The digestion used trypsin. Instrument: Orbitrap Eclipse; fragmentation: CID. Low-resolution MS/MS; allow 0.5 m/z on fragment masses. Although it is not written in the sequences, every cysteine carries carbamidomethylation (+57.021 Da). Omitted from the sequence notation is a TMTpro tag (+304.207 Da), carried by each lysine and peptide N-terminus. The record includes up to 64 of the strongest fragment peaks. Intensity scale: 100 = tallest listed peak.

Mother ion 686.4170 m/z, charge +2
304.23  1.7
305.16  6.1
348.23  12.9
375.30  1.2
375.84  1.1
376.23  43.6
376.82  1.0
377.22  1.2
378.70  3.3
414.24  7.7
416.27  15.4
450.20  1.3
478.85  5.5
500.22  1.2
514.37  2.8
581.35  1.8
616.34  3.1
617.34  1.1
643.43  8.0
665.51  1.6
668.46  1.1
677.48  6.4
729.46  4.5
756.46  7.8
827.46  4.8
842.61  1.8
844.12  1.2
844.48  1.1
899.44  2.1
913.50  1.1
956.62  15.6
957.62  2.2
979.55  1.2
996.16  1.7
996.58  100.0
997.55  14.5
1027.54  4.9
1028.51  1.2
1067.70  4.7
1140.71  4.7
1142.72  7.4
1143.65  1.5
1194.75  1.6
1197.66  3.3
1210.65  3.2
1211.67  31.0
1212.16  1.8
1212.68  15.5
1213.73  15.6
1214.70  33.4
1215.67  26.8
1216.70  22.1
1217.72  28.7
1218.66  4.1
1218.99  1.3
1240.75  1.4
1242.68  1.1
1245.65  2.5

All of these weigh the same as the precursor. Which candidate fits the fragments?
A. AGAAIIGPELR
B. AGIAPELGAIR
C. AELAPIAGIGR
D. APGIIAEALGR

Candidate D. Matches among the b and y ions: 4 for A, 8 for B, 6 for C and 15 for D.

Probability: 0.99
Ion assignments:
a1+: 348.23
b1+: 376.23
y4+: 416.27
y6+: 616.34
y6+ 13C: 617.34
b4+: 643.43
precursor-H2O++: 677.48
y7+: 729.46
b5+: 756.46
b6+: 827.46
y9+: 899.44
b7+: 956.62
b7+ 13C: 957.62
y10+: 996.58
y10+ 13C: 997.55
b8+: 1027.54
b8+ 13C: 1028.51
b9+: 1140.71
b10+: 1197.66